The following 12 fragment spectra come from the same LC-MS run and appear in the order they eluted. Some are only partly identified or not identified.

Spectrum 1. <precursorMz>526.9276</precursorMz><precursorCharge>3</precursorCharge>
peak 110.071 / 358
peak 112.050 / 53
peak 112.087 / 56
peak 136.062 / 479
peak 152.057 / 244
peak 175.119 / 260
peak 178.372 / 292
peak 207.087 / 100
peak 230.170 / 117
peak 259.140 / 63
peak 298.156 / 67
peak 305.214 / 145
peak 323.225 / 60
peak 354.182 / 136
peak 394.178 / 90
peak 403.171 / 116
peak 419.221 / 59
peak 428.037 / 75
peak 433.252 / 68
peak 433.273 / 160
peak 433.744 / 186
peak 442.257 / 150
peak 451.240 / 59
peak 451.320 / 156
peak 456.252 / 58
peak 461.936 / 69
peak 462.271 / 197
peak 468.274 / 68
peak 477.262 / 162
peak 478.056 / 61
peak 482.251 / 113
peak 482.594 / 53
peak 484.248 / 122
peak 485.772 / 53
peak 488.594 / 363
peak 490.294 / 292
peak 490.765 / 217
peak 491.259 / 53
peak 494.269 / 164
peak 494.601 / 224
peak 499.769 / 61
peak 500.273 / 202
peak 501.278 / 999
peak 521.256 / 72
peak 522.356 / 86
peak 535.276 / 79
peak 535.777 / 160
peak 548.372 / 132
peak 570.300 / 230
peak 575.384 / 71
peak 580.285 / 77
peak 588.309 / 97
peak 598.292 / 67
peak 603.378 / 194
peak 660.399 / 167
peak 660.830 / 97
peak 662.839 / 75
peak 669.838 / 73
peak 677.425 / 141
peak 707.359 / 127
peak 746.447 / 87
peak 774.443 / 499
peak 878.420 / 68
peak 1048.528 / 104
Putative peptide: (tmtpro)-QGLGNHS(ph)PGATR (99%)
Monoisotopic mass: 1577.7636 Da
Species: Mus musculus
Measured neutral mass: 1577.761 Da
Marked peaks:
  110.071 Imm-H
  112.087 Imm-R-NH3
  175.119 y1+
  259.140 y2-NH3+
  305.214 whole tag
  354.182 y7-H3PO4++
  403.171 y7++
  433.273 b1+
  456.252 b6++
  484.248 y5-NH3+
  490.294 b2+
  490.765 b7-H3PO4++
  494.269 precursor-H3PO4+++
  494.601 precursor-H3PO4+++ M+1
  501.278 y5+
  521.256 precursor-NH3+++
  570.300 y6-H3PO4+
  575.384 a3+
  603.378 b3+
  660.399 b4+
  707.359 y7-H3PO4+
  746.447 a5+
  774.443 b5+
  878.420 y9-H3PO4+
  1048.528 y11-H3PO4+

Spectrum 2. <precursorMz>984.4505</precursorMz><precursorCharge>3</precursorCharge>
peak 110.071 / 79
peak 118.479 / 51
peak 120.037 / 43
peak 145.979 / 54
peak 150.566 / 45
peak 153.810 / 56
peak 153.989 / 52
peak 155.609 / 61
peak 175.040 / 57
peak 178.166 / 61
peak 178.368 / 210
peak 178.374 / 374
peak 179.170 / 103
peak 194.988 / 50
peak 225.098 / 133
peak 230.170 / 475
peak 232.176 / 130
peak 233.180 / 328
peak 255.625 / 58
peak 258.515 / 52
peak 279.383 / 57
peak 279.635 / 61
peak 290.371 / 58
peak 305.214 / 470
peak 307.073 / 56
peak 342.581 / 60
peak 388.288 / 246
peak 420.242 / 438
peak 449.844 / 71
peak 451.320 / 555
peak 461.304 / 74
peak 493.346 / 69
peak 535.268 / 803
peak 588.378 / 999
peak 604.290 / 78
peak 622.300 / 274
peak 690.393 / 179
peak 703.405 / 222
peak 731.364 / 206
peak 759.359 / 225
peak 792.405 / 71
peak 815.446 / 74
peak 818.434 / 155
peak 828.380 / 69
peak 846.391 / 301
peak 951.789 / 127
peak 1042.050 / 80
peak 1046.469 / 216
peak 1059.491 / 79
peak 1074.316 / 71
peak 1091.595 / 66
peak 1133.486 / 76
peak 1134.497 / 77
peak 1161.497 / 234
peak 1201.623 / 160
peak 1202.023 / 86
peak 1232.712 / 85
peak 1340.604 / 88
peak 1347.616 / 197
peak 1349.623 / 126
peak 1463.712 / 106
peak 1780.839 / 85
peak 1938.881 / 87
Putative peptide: (tmtpro)-DDSHSAEDS(ph)EDEK(tmtpro)DDHK(tmtpro) (99%)
Monoisotopic mass: 2950.3287 Da
Species: Mus musculus
Measured neutral mass: 2950.330 Da
Marked peaks:
  110.071 Imm-H
  225.098 int(SH)
  305.214 whole tag
  420.242 b1+
  451.320 y1+
  535.268 b2+
  588.378 y2+
  604.290 b3-H2O+
  622.300 b3+
  690.393 y6++
  703.405 y3+
  731.364 a4+
  759.359 b4+
  792.405 int(DEK(tmtpro)D)
  818.434 y4+
  828.380 b5-H2O+
  846.391 b5+
  951.789 precursor-H3PO4+++
  1046.469 b7+
  1161.497 b8+
  1202.023 b16-H3PO4++

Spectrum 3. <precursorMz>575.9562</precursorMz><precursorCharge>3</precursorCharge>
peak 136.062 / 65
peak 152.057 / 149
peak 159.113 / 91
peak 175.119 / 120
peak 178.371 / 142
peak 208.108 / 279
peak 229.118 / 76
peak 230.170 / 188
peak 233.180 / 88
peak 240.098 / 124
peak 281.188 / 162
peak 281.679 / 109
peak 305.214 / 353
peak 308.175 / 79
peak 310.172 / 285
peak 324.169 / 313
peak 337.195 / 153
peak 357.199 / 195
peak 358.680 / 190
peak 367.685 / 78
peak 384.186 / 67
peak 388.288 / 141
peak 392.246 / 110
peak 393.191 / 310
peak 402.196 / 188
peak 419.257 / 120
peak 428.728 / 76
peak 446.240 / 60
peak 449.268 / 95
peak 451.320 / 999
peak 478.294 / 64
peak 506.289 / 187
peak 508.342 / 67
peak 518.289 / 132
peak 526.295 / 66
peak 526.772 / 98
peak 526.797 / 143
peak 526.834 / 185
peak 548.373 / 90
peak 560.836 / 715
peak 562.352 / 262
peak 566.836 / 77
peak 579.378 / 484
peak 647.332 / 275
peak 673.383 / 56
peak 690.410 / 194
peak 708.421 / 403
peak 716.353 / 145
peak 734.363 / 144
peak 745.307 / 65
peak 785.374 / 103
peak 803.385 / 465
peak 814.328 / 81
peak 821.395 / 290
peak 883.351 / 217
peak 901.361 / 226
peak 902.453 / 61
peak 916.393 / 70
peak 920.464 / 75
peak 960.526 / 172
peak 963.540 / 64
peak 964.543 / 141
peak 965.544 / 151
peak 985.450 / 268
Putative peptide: (tmtpro)-SGS(ph)ESSVEQK(tmtpro) (99%)
Monoisotopic mass: 1724.8479 Da
Species: Mus musculus
Measured neutral mass: 1724.847 Da
Marked peaks:
  281.679 y2-NH3++
  305.214 whole tag
  392.246 b1+
  449.268 b2+
  451.320 y1+
  518.289 b3-H3PO4+
  562.352 y2-NH3+
  579.378 y2+
  647.332 b4-H3PO4+
  690.410 y3-H2O+
  708.421 y3+
  734.363 b5-H3PO4+
  745.307 b4+
  814.328 b5-H2O+
  821.395 b6-H3PO4+
  901.361 b6-H2O+
  920.464 b7-H3PO4+
  963.540 y6-H2O+

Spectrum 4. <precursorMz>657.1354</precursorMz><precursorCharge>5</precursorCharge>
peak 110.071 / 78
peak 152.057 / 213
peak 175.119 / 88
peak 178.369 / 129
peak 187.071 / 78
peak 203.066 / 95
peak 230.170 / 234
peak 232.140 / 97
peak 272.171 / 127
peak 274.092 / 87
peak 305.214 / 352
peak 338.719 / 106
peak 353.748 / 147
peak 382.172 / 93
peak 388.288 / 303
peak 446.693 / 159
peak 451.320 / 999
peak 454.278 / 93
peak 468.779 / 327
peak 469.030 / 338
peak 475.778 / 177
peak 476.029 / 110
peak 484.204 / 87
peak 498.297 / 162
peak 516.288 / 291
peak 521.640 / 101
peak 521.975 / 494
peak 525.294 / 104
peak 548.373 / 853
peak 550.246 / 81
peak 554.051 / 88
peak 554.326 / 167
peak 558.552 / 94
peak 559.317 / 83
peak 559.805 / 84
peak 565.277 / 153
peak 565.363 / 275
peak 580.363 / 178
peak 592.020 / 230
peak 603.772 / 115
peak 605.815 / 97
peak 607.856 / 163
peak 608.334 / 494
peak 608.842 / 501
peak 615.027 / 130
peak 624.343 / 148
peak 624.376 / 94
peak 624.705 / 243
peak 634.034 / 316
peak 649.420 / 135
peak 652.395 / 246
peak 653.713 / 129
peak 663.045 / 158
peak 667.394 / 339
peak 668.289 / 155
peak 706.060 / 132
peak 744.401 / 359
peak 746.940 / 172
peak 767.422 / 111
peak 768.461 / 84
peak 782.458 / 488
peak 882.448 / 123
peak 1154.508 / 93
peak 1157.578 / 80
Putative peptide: (tmtpro)-K(tmtpro)TARPNSEAPLS(ph)GSEDADDSNK(tmtpro) (55%); else (tmtpro)-K(tmtpro)TARPNSEAPLSGS(ph)EDADDSNK(tmtpro) (30%)
Positional isomers that this scan does not fully resolve.
Species: Mus musculus
Measured neutral mass: 3280.641 Da
Marked peaks, assuming the first:
  305.214 whole tag
  451.320 y1+
  498.297 b8+++
  521.975 b9+++
  554.326 b10+++
  565.363 y2+
  592.020 b11+++
  652.395 y3+
  746.940 b8++
  767.422 y4+
  782.458 b9++
  882.448 y5+

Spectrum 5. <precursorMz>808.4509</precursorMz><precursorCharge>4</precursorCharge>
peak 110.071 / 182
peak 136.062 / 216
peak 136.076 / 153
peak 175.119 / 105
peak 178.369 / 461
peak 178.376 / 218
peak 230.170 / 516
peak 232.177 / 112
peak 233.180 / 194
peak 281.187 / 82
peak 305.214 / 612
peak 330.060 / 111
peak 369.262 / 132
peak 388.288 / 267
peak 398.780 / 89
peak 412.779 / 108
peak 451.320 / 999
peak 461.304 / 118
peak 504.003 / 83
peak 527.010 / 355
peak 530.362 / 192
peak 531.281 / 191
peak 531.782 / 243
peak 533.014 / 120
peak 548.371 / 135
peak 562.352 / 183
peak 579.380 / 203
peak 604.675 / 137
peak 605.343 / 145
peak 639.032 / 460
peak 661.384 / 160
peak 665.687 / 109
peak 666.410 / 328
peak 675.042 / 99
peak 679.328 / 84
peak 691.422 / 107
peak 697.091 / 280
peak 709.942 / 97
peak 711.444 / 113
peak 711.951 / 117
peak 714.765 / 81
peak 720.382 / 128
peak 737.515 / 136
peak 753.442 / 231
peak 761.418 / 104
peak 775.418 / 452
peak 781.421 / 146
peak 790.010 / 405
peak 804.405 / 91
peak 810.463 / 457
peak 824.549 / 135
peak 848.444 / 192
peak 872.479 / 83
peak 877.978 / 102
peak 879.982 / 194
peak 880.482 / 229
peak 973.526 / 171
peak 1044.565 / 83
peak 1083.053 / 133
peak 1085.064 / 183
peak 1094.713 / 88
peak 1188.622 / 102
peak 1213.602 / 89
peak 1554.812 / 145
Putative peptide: (tmtpro)-K(tmtpro)SPVGK(tmtpro)S(ph)PPATGSAYGSSQK(tmtpro) (99%)
Monoisotopic mass: 3229.7854 Da
Species: Mus musculus
Measured neutral mass: 3229.774 Da
Marked peaks:
  136.076 Imm-Y
  305.214 whole tag
  369.262 b1++
  412.779 b2++
  451.320 y1+
  461.304 b3++
  504.003 b6+++
  562.352 y2-NH3+
  579.380 y2+
  666.410 y3+
  720.382 y12-H2O++
  737.515 b1+
  753.442 y4+
  790.010 b7-H3PO4++
  810.463 y5+
  824.549 b2+
  973.526 y6+
  1044.565 y7+
  1188.622 y9+
  1554.812 y13+

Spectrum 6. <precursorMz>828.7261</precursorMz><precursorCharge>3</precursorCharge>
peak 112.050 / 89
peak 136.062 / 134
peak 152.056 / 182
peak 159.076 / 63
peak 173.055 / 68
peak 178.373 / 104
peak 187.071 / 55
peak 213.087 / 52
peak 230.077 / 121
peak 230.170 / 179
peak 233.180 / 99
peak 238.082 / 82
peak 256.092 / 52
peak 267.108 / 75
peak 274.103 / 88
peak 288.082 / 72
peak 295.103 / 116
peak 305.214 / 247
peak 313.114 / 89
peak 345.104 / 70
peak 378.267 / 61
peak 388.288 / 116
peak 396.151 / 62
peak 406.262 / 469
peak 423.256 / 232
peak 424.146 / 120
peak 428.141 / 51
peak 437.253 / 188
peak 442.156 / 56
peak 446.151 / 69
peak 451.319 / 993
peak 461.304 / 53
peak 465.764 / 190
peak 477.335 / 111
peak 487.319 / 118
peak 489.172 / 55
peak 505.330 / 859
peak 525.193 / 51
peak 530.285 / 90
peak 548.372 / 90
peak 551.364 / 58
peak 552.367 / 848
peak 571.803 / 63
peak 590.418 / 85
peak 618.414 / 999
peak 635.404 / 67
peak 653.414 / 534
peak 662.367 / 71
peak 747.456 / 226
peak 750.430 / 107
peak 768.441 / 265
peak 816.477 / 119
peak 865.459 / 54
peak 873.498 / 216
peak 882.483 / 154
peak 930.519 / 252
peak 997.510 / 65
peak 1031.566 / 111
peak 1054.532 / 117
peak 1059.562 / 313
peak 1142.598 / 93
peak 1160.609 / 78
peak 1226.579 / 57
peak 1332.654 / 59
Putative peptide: (tmtpro)-TVLES(ph)GGETGDGDNDTTK(tmtpro) (99%)
Monoisotopic mass: 2483.1562 Da
Species: Mus musculus
Measured neutral mass: 2483.156 Da
Marked peaks:
  159.076 int(TG)
  173.055 int(GD)
  187.071 int(GE)
  230.077 int(DN)
  256.092 int(TGD-H2O)
  274.103 int(TGD)
  288.082 int(DGD)
  305.214 whole tag
  345.104 int(DND)
  378.267 a1+
  406.262 b1+
  446.151 int(DNDT)
  451.319 y1+
  477.335 a2+
  487.319 b2-H2O+
  505.330 b2+
  552.367 y2+
  590.418 a3+
  618.414 b3+
  635.404 y3-H2O+
  653.414 y3+
  747.456 b4+
  750.430 y4-H2O+
  768.441 y4+
  816.477 b5-H3PO4+
  865.459 y5-NH3+
  873.498 b6-H3PO4+
  882.483 y5+
  930.519 b7-H3PO4+
  997.510 y6+
  1054.532 y7+
  1059.562 b8-H3PO4+
  1160.609 b9-H3PO4+
  1226.579 y9+
  1332.654 b11-H3PO4+

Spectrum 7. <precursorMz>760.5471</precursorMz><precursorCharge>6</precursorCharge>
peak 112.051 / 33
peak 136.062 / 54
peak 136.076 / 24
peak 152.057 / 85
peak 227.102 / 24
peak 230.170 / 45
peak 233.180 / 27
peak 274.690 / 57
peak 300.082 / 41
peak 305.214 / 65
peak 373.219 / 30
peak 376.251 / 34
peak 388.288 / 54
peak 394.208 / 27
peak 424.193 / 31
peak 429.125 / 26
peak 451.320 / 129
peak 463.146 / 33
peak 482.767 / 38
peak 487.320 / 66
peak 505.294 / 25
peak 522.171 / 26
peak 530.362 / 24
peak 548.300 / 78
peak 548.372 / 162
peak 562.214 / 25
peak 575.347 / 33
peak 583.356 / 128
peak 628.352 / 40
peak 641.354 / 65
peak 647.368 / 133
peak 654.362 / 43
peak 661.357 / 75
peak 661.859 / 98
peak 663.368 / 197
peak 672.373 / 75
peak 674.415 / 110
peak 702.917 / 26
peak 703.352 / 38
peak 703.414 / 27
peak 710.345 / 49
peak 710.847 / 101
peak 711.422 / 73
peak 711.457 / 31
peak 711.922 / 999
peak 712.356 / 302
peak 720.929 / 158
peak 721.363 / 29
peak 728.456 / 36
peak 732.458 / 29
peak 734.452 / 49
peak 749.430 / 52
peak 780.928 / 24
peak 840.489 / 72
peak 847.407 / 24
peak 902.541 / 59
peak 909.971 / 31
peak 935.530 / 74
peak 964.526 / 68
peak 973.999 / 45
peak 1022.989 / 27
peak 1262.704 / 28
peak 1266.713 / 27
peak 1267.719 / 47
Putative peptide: (tmtpro)-AEPEK(tmtpro)S(ph)EGAAEEQPEPAPAPEQEAAAPGPAAGGEAPK(tmtpro) (60%)
Measured neutral mass: 4557.239 Da
Marked peaks:
  274.690 y2++
  305.214 whole tag
  376.251 b1+
  451.320 y1+
  505.294 b2+
  530.362 y2-H2O+
  548.372 y2+
  628.352 y11++
  721.363 b7-H2O++
  780.928 b10-H3PO4++
  909.971 b12-H3PO4++
  973.999 b13-H3PO4++
  1022.989 b13++

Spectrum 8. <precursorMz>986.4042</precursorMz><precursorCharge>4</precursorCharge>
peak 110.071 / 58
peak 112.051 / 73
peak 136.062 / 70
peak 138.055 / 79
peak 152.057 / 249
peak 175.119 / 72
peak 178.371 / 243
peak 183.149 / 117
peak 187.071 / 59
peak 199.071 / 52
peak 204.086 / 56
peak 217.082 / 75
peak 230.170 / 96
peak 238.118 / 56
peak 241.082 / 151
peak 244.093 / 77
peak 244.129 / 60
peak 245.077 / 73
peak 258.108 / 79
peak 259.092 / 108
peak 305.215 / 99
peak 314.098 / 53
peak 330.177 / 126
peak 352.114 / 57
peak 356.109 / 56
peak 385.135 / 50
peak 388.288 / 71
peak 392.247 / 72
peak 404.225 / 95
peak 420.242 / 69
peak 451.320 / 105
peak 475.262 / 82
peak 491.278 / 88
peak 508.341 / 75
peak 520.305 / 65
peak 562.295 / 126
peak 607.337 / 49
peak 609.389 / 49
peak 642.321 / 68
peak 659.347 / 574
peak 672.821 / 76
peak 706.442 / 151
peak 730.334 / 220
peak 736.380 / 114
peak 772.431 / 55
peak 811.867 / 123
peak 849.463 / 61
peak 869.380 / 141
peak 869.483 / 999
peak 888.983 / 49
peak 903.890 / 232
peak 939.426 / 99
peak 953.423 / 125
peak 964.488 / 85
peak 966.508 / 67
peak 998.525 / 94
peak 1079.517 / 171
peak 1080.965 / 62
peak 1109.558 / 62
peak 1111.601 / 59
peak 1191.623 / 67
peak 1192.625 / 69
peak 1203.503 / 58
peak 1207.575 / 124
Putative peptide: (tmtpro)-SQSELDDQHDYDS(ph)VAS(ph)DEDTDQEPLPSAGATR (65%); else (tmtpro)-SQSELDDQHDYDS(ph)VASDEDT(ph)DQEPLPSAGATR (30%)
Positional isomers that this scan does not fully resolve.
Species: Mus musculus
Measured neutral mass: 3941.588 Da
Marked peaks, assuming the first:
  110.071 Imm-H
  175.119 y1+
  199.071 int(SE-H2O)
  217.082 int(SE)
  244.093 int(DQ)
  245.077 int(DE)
  258.108 int(QE)
  305.215 whole tag
  330.177 y7++
  392.247 b1+
  404.225 y4+
  475.262 y5+
  520.305 b2+
  562.295 y6+
  607.337 b3+
  642.321 y7-NH3+
  659.347 y7+
  672.821 b9++
  730.334 b10++
  736.380 b4+
  772.431 y8+
  811.867 b11++
  849.463 b5+
  869.380 b12++
  869.483 y9+
  903.890 b13-H3PO4++
  953.423 b14-H3PO4++
  964.488 b6+
  998.525 y10+
  1079.517 b7+
  1109.558 y11-NH3+
  1207.575 b8+

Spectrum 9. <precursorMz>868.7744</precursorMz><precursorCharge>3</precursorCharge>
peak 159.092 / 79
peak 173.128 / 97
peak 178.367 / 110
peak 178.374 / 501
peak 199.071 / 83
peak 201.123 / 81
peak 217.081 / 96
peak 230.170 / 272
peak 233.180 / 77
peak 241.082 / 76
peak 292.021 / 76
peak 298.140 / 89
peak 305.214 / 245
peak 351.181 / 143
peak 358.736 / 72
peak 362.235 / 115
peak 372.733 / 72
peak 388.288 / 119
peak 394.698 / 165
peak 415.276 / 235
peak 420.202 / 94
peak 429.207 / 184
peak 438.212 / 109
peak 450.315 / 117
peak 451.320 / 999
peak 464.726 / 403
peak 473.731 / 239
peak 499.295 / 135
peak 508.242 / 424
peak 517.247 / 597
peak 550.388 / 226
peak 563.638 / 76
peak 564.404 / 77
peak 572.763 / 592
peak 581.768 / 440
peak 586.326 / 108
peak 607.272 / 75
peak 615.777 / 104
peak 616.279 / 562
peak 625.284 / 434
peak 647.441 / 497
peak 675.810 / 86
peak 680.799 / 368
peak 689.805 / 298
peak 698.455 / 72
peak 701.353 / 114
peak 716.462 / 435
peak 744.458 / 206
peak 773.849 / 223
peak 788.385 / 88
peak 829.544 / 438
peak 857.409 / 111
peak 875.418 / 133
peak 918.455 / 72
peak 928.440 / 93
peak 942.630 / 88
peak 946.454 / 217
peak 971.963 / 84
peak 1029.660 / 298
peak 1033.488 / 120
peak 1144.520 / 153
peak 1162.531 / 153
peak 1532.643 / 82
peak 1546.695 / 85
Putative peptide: (tmtpro)-GHSDSSASESEVSLLS(ph)PVK(tmtpro) (99%)
Monoisotopic mass: 2603.2977 Da
Species: Mus musculus
Measured neutral mass: 2603.301 Da
Marked peaks:
  173.128 int(SL-CO)
  199.071 int(SE-H2O)
  201.123 int(SL)
  217.081 int(SE)
  305.214 whole tag
  351.181 b4++
  358.736 y4-H3PO4++
  362.235 b1+
  394.698 b5++
  415.276 y5-H3PO4++
  429.207 b6-H2O++
  438.212 b6++
  451.320 y1+
  464.726 b7-H2O++
  473.731 b7++
  499.295 b2+
  508.242 b8-H2O++
  517.247 b8++
  550.388 y2+
  572.763 b9-H2O++
  581.768 b9++
  586.326 b3+
  616.279 b10-H2O++
  625.284 b10++
  647.441 y3+
  680.799 b11-H2O++
  689.805 b11++
  701.353 b4+
  716.462 y4-H3PO4+
  773.849 b13-H2O++
  788.385 b5+
  829.544 y5-H3PO4+
  857.409 b6-H2O+
  875.418 b6+
  918.455 a7+
  928.440 b7-H2O+
  942.630 y6-H3PO4+
  946.454 b7+
  1029.660 y7-H3PO4+
  1033.488 b8+
  1144.520 b9-H2O+
  1162.531 b9+
  1546.695 b13-H2O+

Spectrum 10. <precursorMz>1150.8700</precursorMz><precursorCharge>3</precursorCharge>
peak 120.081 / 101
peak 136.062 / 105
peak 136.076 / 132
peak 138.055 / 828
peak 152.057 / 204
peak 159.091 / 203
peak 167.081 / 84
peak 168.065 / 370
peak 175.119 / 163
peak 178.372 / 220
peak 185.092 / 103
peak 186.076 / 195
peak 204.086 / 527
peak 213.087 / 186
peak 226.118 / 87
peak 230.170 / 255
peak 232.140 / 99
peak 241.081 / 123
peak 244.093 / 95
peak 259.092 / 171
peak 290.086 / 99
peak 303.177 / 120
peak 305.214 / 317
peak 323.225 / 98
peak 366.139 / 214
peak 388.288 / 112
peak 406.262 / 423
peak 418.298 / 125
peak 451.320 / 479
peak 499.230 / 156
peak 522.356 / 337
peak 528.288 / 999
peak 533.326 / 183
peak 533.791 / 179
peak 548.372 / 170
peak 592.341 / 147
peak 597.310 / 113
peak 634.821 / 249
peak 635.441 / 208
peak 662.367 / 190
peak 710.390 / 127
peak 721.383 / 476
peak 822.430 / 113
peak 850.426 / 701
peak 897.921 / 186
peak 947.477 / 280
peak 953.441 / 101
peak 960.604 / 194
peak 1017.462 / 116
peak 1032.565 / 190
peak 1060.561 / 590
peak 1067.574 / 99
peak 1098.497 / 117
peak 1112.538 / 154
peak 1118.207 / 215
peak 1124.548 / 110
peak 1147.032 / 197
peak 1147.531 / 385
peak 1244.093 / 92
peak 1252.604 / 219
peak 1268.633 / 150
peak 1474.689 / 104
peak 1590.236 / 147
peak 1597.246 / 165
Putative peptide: (tmtpro)-TWEEPIPSWQPENADSDEARLS(ph)PQAGR (99%)
Monoisotopic mass: 3449.5850 Da
Species: Mus musculus
Measured neutral mass: 3449.588 Da
Marked peaks:
  159.091 Imm-W
  167.081 int(PS-H2O)
  175.119 y1+
  185.092 int(PS)
  226.118 int(QP)
  232.140 y2+
  241.081 int(EE-H2O)
  244.093 int(EN)
  259.092 int(EE)
  303.177 y3+
  305.214 whole tag
  406.262 b1+
  499.230 int(PSWQ)
  528.288 y5+
  533.791 y10-H3PO4++
  592.341 b2+
  597.310 y6-H3PO4+
  634.821 y12-H3PO4++
  710.390 y7-H3PO4+
  721.383 b3+
  822.430 a4+
  850.426 b4+
  897.921 y17-H3PO4++
  947.477 b5+
  1032.565 a6+
  1060.561 b6+
  1098.497 y20-H3PO4++
  1118.207 precursor-H3PO4+++
  1147.032 y21-H3PO4++
  1147.531 y10-NH3+
  1268.633 y12-H3PO4+

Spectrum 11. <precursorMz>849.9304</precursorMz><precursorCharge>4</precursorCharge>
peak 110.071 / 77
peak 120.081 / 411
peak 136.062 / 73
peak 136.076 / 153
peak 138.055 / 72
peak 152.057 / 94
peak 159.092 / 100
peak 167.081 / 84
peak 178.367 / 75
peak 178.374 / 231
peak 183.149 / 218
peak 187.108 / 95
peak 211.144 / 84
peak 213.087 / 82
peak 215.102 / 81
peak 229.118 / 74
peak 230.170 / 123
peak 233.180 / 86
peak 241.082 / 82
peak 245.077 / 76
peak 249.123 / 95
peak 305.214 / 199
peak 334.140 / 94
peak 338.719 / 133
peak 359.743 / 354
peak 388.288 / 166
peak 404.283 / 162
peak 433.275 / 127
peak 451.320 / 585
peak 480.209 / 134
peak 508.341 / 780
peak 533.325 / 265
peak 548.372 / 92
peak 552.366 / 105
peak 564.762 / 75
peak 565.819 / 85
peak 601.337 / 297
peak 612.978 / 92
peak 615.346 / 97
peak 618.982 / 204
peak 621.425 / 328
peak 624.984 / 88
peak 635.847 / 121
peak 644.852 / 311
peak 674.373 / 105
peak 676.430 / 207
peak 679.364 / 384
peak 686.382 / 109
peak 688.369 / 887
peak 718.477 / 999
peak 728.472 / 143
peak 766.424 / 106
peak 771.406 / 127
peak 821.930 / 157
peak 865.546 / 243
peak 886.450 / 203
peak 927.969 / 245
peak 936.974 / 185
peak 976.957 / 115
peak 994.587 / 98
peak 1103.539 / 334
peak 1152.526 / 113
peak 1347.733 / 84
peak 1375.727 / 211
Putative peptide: (tmtpro)-RPAVPSSMASSPS(ph)TETFADVEFPLGK(tmtpro) (70%); else (tmtpro)-RPAVPSSMASS(ph)PSTETFADVEFPLGK(tmtpro) (15%); else (tmtpro)-RPAVPSSMASSPST(ph)ETFADVEFPLGK(tmtpro) (5%)
Positional isomers that this scan does not fully resolve.
Species: Mus musculus
Measured neutral mass: 3395.692 Da
Marked peaks, assuming the first:
  120.081 Imm-F
  183.149 int(PL-CO)
  187.108 int(DV-CO)
  211.144 int(PL)
  215.102 int(DV)
  229.118 int(VE)
  249.123 int(TF)
  305.214 whole tag
  334.140 int(FAD)
  359.743 y4++
  433.275 y5++
  451.320 y1+
  508.341 y2+
  565.819 b8++
  601.337 b9++
  621.425 y3+
  635.847 b10-H2O++
  644.852 b10++
  679.364 b11-H2O++
  688.369 b11++
  718.477 y4+
  728.472 b4+
  771.406 b13-H3PO4++
  821.930 b14-H3PO4++
  865.546 y5+
  886.450 b15-H3PO4++
  936.974 b16-H3PO4++
  976.957 b16-H2O++
  994.587 y6+
  1103.539 b19-H3PO4++
  1152.526 b19++
  1347.733 a11+
  1375.727 b11+

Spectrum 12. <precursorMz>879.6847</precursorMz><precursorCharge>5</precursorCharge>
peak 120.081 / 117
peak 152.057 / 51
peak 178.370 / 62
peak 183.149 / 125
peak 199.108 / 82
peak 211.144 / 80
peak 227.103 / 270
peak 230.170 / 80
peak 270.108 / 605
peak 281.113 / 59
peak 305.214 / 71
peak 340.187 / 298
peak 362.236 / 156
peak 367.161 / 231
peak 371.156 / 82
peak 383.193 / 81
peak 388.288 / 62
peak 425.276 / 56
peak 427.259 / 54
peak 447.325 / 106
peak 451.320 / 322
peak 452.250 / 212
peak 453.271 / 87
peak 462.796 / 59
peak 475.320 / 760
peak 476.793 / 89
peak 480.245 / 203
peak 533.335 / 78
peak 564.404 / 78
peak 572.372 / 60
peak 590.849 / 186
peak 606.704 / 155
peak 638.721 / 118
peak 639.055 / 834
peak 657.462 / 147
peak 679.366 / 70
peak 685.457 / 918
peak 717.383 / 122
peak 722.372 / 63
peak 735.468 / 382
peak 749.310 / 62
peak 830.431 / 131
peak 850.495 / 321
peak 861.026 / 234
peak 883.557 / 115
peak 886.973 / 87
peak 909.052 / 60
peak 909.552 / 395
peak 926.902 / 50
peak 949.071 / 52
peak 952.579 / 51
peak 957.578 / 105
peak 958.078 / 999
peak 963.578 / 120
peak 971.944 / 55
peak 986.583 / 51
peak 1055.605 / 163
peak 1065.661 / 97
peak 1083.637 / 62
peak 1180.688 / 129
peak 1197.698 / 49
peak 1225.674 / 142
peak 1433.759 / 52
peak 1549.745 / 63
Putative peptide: (tmtpro)-GIPLPTGDTS(ph)PEPELLPGDPLPPPK(tmtpro)EVINGNIK(tmtpro) (75%); else (tmtpro)-GIPLPTGDT(ph)SPEPELLPGDPLPPPK(tmtpro)EVINGNIK(tmtpro) (10%)
Positional isomers that this scan does not fully resolve.
Species: Mus musculus
Measured neutral mass: 4393.387 Da
Marked peaks, assuming the first:
  270.108 int(PGD)
  305.214 whole tag
  340.187 int(PEL)
  362.236 b1+
  367.161 int(PGDP)
  371.156 int(PTGD)
  383.193 int(LPGD)
  447.325 a2+
  451.320 y1+
  453.271 int(PELL)
  475.320 b2+
  480.245 int(PGDPL)
  564.404 y2+
  572.372 b3+
  638.721 y12+++
  657.462 a4+
  679.366 int(PEPELL)
  685.457 b4+
  735.468 y4+
  883.557 b6+
  909.052 y11++
  949.071 y12-NH3++
  952.579 int(PPPK(tmtpro)EV)
  957.578 y12++
  1055.605 b8+
  1225.674 b10-H3PO4+
  1549.745 b12+

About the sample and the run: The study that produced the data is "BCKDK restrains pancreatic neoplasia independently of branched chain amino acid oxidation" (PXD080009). Sample from Mus musculus. Conditions of this sample: material: pancreas tissue; extract: phosphopeptide enrichment (Fe-NTA). The proteins had been digested by trypsin. The measurements used Orbitrap Fusion Lumos as the mass spectrometer and HCD for fragmentation.